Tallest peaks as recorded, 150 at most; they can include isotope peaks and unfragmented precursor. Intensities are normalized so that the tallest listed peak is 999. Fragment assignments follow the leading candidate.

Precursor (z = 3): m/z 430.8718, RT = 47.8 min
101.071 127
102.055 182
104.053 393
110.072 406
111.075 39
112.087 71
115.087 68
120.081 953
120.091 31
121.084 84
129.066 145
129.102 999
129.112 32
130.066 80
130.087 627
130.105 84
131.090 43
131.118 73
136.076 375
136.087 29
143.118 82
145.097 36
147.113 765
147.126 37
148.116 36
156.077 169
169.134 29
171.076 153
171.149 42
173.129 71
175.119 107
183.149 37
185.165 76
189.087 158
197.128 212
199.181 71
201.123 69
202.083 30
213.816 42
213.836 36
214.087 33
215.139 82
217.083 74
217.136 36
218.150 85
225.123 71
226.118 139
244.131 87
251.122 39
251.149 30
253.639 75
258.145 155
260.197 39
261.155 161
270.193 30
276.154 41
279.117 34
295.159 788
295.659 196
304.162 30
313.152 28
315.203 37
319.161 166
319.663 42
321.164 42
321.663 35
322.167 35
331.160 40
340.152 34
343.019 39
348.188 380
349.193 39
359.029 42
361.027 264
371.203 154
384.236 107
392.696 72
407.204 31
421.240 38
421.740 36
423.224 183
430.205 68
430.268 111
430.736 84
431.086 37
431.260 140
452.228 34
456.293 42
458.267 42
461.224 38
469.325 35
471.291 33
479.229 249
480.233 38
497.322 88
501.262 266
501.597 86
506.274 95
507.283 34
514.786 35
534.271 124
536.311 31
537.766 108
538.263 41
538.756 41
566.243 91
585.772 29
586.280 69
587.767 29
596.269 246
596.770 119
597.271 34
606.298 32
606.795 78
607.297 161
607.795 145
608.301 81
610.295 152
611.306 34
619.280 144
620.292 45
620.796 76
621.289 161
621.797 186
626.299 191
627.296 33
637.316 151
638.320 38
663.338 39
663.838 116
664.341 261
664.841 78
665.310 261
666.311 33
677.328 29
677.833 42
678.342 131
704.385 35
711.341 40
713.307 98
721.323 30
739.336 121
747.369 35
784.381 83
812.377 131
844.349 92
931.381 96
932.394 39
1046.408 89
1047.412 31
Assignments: 147.113: y1 +K | 261.155: y2 +N | 348.188: y3 +S | 479.229: y4 +M | 626.299: y5 +F | 538.756: y8 2+ +RYM | 596.269: y9 2+ +D | 371.203: b3 +VDR | 534.271: b4 +Y | 665.310: b5 +M | 812.377: b6 +F | 129.102: y1-H2O | 130.087: y1-NH3 | 244.131: y2-NH3 | 331.160: y3-NH3 | 461.224: y4-H2O | 739.336: y6-H2O | 506.274: a4 | 637.316: a5 | 784.381: a6 | 566.243: internal DRYM | 104.053: M immonium | 112.087: R-NH3 immonium | 120.081: F immonium | 136.076: Y immonium | 121.084: F immonium isotope | 131.090: y1-NH3 isotope | 148.116: y1 isotope | 349.193: y3 isotope | 480.233: y4 isotope | 596.770: y9 2+ isotope | 597.271: y9 2+ 2nd isotope | 638.320: a5 isotope | 666.311: b5 isotope
Best candidate: VDRYMFMSNK
Estimated confidence: 0.99
Lower-ranked matches: n/a
Mods: none
Calculated mass: 1289.5897 Da
Share of listed intensity explained: 42%
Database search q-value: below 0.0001
Observed mass: 1289.594 Da
Order not fixed by the main ion series: none

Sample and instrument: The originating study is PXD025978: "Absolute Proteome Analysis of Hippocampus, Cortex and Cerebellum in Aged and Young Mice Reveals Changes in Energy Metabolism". The sample was taken from Mus musculus. Sample conditions: strain: C57BL/10J; extract: SDS lysate, MED FASP LysC and trypsin digest. Protein cleavage by trypsin. For these measurements the instrument was Q Exactive HF and fragmentation was done by HCD.